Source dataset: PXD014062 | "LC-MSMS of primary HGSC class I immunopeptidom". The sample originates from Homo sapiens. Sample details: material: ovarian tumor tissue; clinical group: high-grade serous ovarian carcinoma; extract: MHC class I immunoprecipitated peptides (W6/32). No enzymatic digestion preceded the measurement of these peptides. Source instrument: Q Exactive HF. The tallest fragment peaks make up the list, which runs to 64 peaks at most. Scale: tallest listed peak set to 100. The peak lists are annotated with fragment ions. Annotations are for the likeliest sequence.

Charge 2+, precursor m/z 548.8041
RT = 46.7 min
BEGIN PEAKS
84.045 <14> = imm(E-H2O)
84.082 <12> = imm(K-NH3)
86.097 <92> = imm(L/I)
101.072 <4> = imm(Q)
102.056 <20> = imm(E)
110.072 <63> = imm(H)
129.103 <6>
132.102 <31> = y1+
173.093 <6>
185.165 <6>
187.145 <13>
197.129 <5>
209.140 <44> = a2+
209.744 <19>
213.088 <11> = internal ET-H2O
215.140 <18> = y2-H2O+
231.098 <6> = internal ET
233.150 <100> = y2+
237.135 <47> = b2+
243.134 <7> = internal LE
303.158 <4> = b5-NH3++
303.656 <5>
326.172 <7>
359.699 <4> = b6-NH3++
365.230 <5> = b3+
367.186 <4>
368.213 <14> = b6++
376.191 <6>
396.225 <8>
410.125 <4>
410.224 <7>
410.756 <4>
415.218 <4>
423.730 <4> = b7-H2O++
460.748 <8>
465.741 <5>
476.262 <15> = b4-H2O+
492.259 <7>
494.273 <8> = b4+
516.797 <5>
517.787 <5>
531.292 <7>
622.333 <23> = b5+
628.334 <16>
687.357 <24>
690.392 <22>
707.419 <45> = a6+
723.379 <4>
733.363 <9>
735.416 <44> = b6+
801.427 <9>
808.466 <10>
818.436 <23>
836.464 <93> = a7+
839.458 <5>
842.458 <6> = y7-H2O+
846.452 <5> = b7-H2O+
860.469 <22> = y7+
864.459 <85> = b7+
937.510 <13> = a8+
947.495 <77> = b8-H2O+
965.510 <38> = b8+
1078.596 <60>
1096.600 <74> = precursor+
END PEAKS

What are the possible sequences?
HVKEQLETL
Estimated probability: 99%

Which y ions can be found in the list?
y1, y2 and y7.

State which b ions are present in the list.
b2, b3, b4, b5, b6, b7 and b8.